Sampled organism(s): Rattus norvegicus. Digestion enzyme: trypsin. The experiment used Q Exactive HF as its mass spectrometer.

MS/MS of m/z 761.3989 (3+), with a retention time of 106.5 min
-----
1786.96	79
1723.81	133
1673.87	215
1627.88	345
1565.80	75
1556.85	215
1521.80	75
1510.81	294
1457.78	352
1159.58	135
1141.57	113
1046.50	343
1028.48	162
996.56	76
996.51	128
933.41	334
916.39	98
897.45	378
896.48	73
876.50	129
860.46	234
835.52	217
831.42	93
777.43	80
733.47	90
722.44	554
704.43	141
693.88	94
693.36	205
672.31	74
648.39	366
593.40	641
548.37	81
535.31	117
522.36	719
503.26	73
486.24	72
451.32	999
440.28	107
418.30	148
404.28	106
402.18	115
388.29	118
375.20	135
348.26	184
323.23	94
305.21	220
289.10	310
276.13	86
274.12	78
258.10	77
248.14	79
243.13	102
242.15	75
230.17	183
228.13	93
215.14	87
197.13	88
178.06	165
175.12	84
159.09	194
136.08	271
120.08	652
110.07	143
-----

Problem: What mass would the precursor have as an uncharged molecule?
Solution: Using (m/z − 1.00728) × 3, the mass is 2281.175 Da.

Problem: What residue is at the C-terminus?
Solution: K = lysine.

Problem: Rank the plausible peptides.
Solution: QFVQWDELLC(cam)QLEAAK(tmtpro) - very high, 99%

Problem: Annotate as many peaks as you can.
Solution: {"immonium F": 120.08, "immonium W": 159.09, "internal-EL-CO": 215.14, "internal-VQ": 228.13, "internal-QL": 242.15, "internal-EL": 243.13, "a2": 248.14, "internal-LC(cam)": 274.12, "b2": 276.13, "internal-C(cam)Q": 289.10, "whole tag": 305.21, "b3": 375.20, "internal-LC(cam)Q": 402.18, "y1": 451.32, "b4-NH3": 486.24, "b4": 503.26, "y2": 522.36, "y3": 593.40, "b5-NH3": 672.31, "y4-H2O": 704.43, "y4": 722.44, "y5": 835.52, "b7-NH3": 916.39, "b7": 933.41, "b8-H2O": 1028.48, "b8": 1046.50, "b9-H2O": 1141.57, "b9": 1159.58}

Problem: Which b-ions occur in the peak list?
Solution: b2, b3, b4, b7, b8 and b9.

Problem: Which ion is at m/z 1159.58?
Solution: m/z: 1159.58 | Ion: b9 | Description: the first 9 residues (QFVQWDELL), charge 1+

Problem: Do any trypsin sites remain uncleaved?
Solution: Count: 0.